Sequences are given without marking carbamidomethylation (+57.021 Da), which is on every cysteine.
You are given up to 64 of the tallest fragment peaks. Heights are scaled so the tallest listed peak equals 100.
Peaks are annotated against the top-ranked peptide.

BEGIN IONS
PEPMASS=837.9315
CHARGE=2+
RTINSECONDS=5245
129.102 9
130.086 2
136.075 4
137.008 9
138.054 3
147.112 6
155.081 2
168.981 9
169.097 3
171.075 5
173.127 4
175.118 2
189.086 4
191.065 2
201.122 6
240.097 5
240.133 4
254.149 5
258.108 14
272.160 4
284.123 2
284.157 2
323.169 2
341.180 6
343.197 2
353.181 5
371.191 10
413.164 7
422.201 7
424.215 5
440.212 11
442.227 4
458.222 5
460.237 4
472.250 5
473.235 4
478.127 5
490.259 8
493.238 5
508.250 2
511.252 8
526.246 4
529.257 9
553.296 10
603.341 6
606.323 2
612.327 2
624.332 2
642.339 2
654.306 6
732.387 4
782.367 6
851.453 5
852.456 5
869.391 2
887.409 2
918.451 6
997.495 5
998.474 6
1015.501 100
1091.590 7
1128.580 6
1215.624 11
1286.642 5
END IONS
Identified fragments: 129.10: y1-H2O | 130.09: y1-NH3 | 147.11: y1 | 155.08: internal PG | 171.08: b2-H2O | 173.13: internal SL-CO | 189.09: b2 | 201.12: internal SL | 254.15: internal SLA-H2O | 258.11: b3-H2O | 272.16: internal SLA | 284.12: internal PGE | 371.19: b4-H2O | 413.16: internal PGEE | 442.23: b5-H2O | 460.24: b5 | 472.25: y4-H2O | 473.24: y4-NH3 | 490.26: y4 | 508.25: y9(2+) | 526.25: internal PGEEI | 529.26: b6-H2O | 603.34: y5 | 642.34: b7-H2O | 654.31: internal PGEEIQ | 732.39: y6 | 918.45: y8 | 997.50: y9-H2O | 998.47: y9-NH3 | 1015.50: y9 | 1128.58: y10 | 1215.62: y11 | 1286.64: y12
Candidate peptides:
  STSLASIPGEEIQQSK (confident, 99%)
Modifications: none
Molecular formula: C70H119N19O28
From protein: Neurabin-1 (PPP1R9A, F7H7K4)
Residues whose order the peaks leave open: S1-T2, S3-L4, G9-E10, Q13-S15

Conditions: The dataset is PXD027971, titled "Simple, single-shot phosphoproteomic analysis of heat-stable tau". Organisms in this study: Macaca mulatta and Rattus norvegicus. The sample: material: dorsolateral prefrontal cortex; time: 15.5 years of age; age group: young; extract: heat-stable fraction, total lysate (unenriched). Proteins were cut into peptides with trypsin. Measured on Q Exactive.